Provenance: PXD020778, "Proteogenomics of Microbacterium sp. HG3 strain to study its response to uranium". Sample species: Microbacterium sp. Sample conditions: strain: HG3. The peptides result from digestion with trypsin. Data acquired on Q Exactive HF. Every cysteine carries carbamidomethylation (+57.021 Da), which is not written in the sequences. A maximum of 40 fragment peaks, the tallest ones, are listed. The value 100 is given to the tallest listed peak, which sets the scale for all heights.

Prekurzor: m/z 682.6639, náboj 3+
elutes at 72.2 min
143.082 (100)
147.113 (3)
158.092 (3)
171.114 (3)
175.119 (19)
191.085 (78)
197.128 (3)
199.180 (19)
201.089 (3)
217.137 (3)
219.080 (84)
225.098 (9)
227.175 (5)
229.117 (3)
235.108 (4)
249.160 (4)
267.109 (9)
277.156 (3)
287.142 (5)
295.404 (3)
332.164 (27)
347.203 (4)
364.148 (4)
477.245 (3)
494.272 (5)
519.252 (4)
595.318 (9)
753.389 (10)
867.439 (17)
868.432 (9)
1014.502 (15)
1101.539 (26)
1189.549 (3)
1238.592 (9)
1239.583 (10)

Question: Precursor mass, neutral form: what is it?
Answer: It comes to 2044.970 Da, via (m/z − 1.00728) × 3.

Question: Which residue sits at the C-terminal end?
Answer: Arginine (R)

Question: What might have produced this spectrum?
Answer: SMILYAEHSFNASTFTAR (99%)

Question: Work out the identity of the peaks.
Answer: 158.092 is y1-NH3, 175.119 is y1, 191.085 is a2, 199.180 is int IL-CO, 201.089 is int AE, 219.080 is b2, 225.098 is int HS, 227.175 is int IL, 235.108 is int YA, 249.160 is int LY-CO, 267.109 is int EH, 277.156 is int LY, 332.164 is b3, 347.203 is y3, 364.148 is int YAE, 477.245 is y4-NH3, 494.272 is y4, 595.318 is y5, 753.389 is y7, 867.439 is y8, 1014.502 is y9, 1101.539 is y10, 1238.592 is y11

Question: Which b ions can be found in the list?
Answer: b2 and b3.